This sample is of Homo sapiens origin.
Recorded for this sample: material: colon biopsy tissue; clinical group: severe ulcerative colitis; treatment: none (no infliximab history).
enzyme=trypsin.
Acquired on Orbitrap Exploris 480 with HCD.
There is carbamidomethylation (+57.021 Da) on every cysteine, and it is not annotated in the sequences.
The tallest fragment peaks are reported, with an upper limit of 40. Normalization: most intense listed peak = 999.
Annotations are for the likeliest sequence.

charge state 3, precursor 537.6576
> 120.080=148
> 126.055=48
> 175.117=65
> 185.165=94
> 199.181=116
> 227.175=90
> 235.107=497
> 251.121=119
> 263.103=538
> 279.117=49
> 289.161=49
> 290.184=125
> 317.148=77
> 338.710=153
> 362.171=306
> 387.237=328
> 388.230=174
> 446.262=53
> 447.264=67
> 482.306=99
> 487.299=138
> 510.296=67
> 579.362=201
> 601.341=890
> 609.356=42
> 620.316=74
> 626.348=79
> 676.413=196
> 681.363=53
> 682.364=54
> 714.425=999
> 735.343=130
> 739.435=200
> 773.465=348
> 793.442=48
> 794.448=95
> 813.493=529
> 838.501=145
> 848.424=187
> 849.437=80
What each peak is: 773.465: y7, 387.237: y7²⁺, 579.362: y5, 739.435: b7, 676.413: y6, 338.710: y6²⁺, 838.501: b8, 290.184: y5²⁺, 482.306: y4, 626.348: b6, 175.117: y1, 609.356: internal PELGIV
Ranked matches: {"KTPELGIVPPPPIPR": "99%"}
Mods: none
Chemical formula: C76H127N19O19
Calculated monoisotopic mass: 1609.9556 Da
Error: -2.8 ppm
Matched intensity: 26%
Backbone bonds with an ion: 7 of 14
Protein: DENN domain-containing protein 1A (DENND1A, Q8TEH3)
Position in protein: 706-720
Observed mass: 1609.951 Da